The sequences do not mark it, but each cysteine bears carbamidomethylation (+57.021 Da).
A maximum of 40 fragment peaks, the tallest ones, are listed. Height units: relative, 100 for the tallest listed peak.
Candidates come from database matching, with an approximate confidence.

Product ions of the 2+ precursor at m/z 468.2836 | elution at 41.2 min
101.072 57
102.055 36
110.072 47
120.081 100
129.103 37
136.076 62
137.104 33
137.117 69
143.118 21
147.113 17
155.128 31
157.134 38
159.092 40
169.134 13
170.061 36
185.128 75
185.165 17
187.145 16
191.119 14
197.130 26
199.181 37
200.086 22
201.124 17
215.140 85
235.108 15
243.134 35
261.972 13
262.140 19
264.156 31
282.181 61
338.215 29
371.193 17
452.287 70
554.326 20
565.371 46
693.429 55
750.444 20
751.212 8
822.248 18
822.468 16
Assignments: immonium Q (101.072) | immonium E (102.055) | y_1 (185.128) | a_2 (215.140) | b_2 (243.134) | y_2 (282.181) | b_3 (371.193) | y_4 (452.287) | y_5 (565.371) | y_6 (693.429) | y_7 (822.468)
Candidate: LEQLGIPR[Label:13C(6)15N(4)]
Probability correct: 99%
Modified residues: a heavy SILAC label on R8
Calculated monoisotopic mass: 934.5475 Da
Explained intensity: 39%
Backbone bonds with an ion: 6 of 7
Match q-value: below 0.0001
Source protein: Rho GTPase-activating protein 1 (ARHGAP1, Q07960)
Position in protein: 201-208
Measured neutral mass: 934.553 Da

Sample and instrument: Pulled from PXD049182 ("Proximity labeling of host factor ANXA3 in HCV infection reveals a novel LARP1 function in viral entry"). Conditions of this sample: organism: Homo sapiens; hepatitis C virus; strain: Huh7.5; material: cell lysate streptavidin pull-down; extract: biotinylated proteins, streptavidin enrichment, in-gel trypsin digest. Enzyme used for proteolysis: trypsin. These are HCD spectra acquired on Q Exactive.